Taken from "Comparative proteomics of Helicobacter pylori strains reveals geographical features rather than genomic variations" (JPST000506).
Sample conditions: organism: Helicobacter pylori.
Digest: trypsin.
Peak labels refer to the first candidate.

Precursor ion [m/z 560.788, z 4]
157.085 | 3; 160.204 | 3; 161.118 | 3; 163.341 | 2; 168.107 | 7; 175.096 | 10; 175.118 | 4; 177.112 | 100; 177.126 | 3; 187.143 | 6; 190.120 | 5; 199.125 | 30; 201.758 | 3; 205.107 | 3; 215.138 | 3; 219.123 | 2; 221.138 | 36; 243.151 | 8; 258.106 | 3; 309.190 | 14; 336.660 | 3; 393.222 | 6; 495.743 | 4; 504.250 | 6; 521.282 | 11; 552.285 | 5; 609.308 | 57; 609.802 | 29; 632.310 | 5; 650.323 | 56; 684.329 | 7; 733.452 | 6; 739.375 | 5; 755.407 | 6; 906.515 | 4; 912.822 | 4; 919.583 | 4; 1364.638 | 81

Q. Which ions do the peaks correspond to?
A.
ion	m/z
y1 +R	175.118
y3 +FA	393.222
y4 +Q	521.282
y5 +E	650.323
b8++	495.743
b9++ +L	552.285
b10++ +N	609.308
b11 +M(+15.99)	1364.638
b12++ +L	739.375
y4-NH3	504.250
y5-H2O	632.310
internal EQ	258.106
b10++ isotope	609.802

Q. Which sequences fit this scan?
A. RFSSIFDHLNM(+15.99)LIEQFAR [99%]

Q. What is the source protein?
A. Sensor histidine kinase ArsS (arsS, O24972, Helicobacter pylori), residues 238 to 255.

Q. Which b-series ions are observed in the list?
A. b8, b9, b10, b11 and b12.